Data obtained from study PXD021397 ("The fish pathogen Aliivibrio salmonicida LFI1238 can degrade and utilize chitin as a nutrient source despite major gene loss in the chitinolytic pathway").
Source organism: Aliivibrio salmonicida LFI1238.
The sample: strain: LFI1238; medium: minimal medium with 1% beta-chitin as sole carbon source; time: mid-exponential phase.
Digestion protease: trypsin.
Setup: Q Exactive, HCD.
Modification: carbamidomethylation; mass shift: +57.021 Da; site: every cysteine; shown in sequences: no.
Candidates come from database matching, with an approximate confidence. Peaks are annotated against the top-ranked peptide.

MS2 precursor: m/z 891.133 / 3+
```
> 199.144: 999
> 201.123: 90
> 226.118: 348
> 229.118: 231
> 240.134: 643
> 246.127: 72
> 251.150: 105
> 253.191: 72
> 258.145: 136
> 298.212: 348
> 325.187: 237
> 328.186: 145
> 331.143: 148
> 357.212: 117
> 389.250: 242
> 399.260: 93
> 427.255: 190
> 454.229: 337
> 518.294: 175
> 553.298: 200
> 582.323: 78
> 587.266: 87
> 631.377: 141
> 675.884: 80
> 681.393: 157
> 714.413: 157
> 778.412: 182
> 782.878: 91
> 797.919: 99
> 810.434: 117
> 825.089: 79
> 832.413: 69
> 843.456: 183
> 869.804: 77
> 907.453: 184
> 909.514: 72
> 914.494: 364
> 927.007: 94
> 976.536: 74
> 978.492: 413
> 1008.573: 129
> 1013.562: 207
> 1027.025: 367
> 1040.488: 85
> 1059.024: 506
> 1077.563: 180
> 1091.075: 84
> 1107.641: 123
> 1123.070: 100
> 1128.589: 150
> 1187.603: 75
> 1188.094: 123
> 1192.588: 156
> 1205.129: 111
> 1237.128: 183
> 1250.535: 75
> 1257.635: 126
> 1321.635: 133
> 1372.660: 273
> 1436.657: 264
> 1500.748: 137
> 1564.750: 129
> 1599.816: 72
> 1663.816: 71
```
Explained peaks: b2 = 199.144; internal EK-H2O = 240.134; y18++ = 1059.024; y8 = 978.492; y18-CH4SO++ = 1027.025; y8-CH4SO = 914.494; b3 = 298.212; internal PQ = 226.118; y7++ = 454.229; y12-CH4SO = 1372.660; y12 = 1436.657; y3 = 389.250; internal PQV = 325.187; internal VE = 229.118; y9-CH4SO = 1013.562; internal PQVEV = 553.298; b4 = 427.255; y7 = 907.453; y7-CH4SO = 843.456; y21++ = 1237.128; y6 = 778.412; y9 = 1077.563; y4 = 518.294; y6-CH4SO = 714.413; internal PQVEVK = 681.393; y10 = 1192.588; y10-CH4SO = 1128.589; internal VVE = 328.186; y5 = 631.377; y13-CH4SO = 1500.748; internal EK = 258.145; y11 = 1321.635; b9 = 1008.573; y13 = 1564.750; y11-CH4SO = 1257.635; y20++ isotope = 1188.094; b10 = 1107.641; internal VEK = 357.212; y21-CH4SO++ = 1205.129; y19++ = 1123.070; b14++ = 797.919; a4 = 399.260; y13++ = 782.878; internal VE-CO = 201.123; y19-CH4SO++ = 1091.075; b12++ = 675.884; y21+++ = 825.089; p-CH4SO+++ = 869.804; y20++ = 1187.603; y14-CH4SO = 1599.816; y14 = 1663.816; y14++ = 832.413
Call: VVVEKPQVEVKDEDVAEM(ox)LETLR
Estimated confidence: 0.99
Calculated mass: 2670.3786 Da | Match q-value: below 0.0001 | Taxon: Aliivibrio salmonicida | Order not fixed by the main ion series: P6-E9, T21-R23